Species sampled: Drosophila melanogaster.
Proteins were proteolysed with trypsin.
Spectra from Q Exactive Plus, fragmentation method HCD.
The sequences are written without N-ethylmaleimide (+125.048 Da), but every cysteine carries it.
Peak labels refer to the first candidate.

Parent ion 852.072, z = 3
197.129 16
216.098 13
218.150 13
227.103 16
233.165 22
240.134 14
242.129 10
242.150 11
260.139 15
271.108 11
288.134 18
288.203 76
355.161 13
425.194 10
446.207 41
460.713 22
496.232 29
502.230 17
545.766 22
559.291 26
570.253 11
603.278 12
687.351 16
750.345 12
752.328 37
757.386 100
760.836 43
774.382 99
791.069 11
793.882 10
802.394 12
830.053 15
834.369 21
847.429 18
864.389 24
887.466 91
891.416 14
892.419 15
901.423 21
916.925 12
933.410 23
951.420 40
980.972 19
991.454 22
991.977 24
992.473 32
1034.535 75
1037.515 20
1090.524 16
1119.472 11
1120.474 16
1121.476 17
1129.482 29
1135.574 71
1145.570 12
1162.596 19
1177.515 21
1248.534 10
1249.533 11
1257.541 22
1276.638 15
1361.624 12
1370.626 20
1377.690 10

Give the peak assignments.
- y2 +AK, 218.15
- y3 +C, 446.21
- y4 +L, 559.29
- y5 +Q, 687.35
- y6 +S, 774.38
- y7 +L, 887.47
- y8 +F, 1034.54
- y9 +Q, 1162.60
- y10 +N, 1276.64
- y11 +T, 1377.69
- y13(2+) +PE, 802.39
- b5, 502.23
- b6 +T, 603.28
- b7 +F, 750.35
- b8 +N, 864.39
- b9 +S, 951.42
- b11 +PE, 1177.52
- y9-NH3, 1145.57
- y13-NH3(2+), 793.88
- b9-H2O, 933.41
- internal PAA, 240.13
- internal PAAD, 355.16
- internal PETNQ, 570.25

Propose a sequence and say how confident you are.
- FPAADTFNSPETNQFLSQLCAK | 98%

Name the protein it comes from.
Lysine--tRNA ligase (Aats-lys-RC, G7H7Z0), residues 424 to 445 (not unique: other genes encoding it, 1).

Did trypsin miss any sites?
Missed sites: 0.

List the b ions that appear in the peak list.
b5, b6, b7, b8, b9 and b11.

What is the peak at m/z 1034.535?
For m/z 1034.535, the assignment is y8: the last 8 residues (FLSQLCAK), charge 1+.